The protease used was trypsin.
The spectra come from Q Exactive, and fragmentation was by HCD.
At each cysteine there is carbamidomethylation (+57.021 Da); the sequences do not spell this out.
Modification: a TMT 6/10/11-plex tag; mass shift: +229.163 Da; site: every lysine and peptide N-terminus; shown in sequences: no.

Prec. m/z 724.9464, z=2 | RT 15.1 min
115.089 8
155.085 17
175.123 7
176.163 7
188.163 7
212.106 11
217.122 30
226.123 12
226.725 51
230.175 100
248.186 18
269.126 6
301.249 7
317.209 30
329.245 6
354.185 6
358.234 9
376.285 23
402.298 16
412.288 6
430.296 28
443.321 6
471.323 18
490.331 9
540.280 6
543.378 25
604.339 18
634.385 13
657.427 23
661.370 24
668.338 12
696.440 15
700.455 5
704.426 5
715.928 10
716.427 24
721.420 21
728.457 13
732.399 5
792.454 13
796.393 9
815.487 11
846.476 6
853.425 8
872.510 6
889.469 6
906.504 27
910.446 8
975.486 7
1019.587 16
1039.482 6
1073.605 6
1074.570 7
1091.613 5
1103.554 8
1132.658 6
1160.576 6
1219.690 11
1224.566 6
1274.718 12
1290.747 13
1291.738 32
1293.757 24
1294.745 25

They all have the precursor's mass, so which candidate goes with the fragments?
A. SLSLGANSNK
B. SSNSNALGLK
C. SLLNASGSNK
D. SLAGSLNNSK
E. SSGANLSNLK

Select C (SLLNASGSNK). Matching b and y ions: 8 for A, 4 for B, 16 for C, 7 for D and 5 for E.

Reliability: firm
Interpreted peaks: 376.285 = y1 | 490.331 = y2 | 634.385 = y4 | 721.420 = y5 | 792.454 = y6 | 906.504 = y7 | 1019.587 = y8 | 1132.658 = y9 | 317.209 = b1 | 430.296 = b2 | 543.378 = b3 | 657.427 = b4 | 728.457 = b5 | 815.487 = b6 | 872.510 = b7 | 1073.605 = b9 | 889.469 = y7-NH3 | 412.288 = b2-H2O | 402.298 = a2 | 715.928 = parent-H2O++ | 716.427 = parent-NH3++ | 230.175 = cleaved tag